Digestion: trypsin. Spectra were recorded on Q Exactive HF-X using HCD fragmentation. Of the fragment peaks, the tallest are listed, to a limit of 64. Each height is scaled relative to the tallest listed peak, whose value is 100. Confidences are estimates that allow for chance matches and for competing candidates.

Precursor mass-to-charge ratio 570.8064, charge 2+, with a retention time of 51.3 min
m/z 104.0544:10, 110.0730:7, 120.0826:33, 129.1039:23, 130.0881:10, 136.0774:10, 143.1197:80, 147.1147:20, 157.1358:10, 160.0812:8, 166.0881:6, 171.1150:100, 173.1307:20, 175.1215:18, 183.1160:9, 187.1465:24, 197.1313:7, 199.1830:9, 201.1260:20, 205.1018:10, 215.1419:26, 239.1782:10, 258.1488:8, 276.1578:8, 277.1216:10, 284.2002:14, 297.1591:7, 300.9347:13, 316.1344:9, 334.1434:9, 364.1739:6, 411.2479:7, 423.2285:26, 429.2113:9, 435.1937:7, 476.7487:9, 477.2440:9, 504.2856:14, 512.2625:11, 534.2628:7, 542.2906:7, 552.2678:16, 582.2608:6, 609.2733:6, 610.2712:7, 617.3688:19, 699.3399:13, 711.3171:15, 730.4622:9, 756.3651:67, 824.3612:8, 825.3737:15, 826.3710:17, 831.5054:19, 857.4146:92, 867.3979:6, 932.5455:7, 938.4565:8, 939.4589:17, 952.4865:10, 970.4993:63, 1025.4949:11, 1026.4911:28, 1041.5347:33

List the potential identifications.
VALTGFEFEK (99%)

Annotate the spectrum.
- y(1), 147.1147
- y(2), 276.1578
- y(3), 423.2285
- y(4), 552.2678
- y(5), 699.3399
- y(6), 756.3651
- y(7), 857.4146
- y(7)++, 429.2113
- y(8), 970.4993
- y(9), 1041.5347
- b(2), 171.1150
- b(3), 284.2002
- y(1)-H2O, 129.1039
- y(1)-NH3, 130.0881
- y(2)-H2O, 258.1488
- y(4)-H2O, 534.2628
- y(8)-H2O, 952.4865
- y(8)-H2O++, 476.7487
- y(8)-NH3++, 477.2440
- y(9)-H2O++, 512.2625
- a(2), 143.1197
- LT-CO internal, 187.1465
- LT-H2O internal, 197.1313
- LT internal, 215.1419
- FE internal, 277.1216
- GFE-H2O internal, 316.1344
- GFE internal, 334.1434
- TGFE internal, 435.1937
- imm(F), 120.0826

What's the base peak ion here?
The peak at m/z 171.1150 is assigned to b(2), which represents the first 2 residues (VA), charge 1+.

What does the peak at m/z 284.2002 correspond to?
Ion: b(3). m/z: 284.2002. Corresponds to the first 3 residues (VAL), charge 1+.

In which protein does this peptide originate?
Metallophosphoesterase family protein (KII88_03395, A0AB35FYE5, Leuconostoc gelidum), residues 264 to 273 (other genes whose proteins hold it: 2).